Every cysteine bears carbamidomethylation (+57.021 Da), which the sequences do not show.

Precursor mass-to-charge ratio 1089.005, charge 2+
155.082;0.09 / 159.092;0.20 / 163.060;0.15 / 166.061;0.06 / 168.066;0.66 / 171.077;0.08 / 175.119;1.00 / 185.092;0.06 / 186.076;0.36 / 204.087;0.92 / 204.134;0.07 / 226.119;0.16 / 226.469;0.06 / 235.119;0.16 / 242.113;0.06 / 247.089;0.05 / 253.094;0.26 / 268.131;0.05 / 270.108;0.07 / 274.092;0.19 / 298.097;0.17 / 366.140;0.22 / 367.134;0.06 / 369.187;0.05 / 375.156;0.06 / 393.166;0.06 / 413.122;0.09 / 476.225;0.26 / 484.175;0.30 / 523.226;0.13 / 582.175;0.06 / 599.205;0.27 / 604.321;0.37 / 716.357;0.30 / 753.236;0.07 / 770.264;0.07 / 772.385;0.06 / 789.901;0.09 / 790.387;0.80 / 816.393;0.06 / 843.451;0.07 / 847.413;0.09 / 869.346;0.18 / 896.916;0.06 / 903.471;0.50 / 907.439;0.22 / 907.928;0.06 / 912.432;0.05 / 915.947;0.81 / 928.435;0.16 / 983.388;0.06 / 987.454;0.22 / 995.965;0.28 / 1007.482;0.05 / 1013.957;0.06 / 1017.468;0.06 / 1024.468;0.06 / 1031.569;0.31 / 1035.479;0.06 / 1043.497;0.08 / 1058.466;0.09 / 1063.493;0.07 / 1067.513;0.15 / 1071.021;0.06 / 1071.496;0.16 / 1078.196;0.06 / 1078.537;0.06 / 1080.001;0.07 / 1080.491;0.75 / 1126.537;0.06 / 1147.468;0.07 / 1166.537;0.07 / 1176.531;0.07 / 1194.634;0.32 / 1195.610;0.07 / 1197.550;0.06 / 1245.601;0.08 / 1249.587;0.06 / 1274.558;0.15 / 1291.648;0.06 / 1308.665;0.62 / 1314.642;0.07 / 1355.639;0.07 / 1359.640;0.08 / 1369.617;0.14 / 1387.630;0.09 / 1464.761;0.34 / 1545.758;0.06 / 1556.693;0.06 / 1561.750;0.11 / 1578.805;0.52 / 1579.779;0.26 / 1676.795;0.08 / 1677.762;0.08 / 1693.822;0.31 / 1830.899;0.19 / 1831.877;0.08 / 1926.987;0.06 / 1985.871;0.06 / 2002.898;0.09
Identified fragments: imm W = 159.092, y1 = 175.119, int HD = 253.094, int CH = 298.097, int HDN = 367.134, int CHD = 413.122, y3 = 476.225, b3 = 484.175, b4 = 599.205, y4 = 604.321, b6-NH3 = 753.236, b6 = 770.264, y6-H2O = 772.385, y13^2 = 789.901, y6 = 790.387, y14^2 = 847.413, b7 = 869.346, y7 = 903.471, y15-NH3^2 = 907.439, y15^2 = 915.947, b8 = 983.388, y16-NH3^2 = 987.454, y16^2 = 995.965, y8 = 1031.569, prec-H2O^2 = 1080.001, prec-NH3^2 = 1080.491, y9 = 1194.634, b10 = 1274.558, y10-NH3 = 1291.648, y10 = 1308.665, b11-H2O = 1369.617, b11 = 1387.630, y12 = 1464.761, y13-NH3 = 1561.750, y13 = 1578.805, y14-NH3 = 1676.795, y14 = 1693.822, y15 = 1830.899, b16-NH3 = 1985.871, b16 = 2002.898
Peptide candidates:
1. WCHDNGVNYKIGEKWDR (0.99)
Monoisotopic mass: 2175.9909 Da
Intensity explained: 60%
Protein match: Fibronectin (FN1, P02751)
Taxon: Homo sapiens
Residues whose order the peaks leave open: G12-E13, W15-D16

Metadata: Derived from Homo sapiens. Sample details: strain: primary adipose-derived stem cells; medium: StemPro E8 serum- and albumin-free medium; time: 24 h preconditioning; method: nanoUPLC C18 reversed phase, Q Exactive Plus, positive mode, label-free. Cleaved with trypsin. Dissociation method: HCD.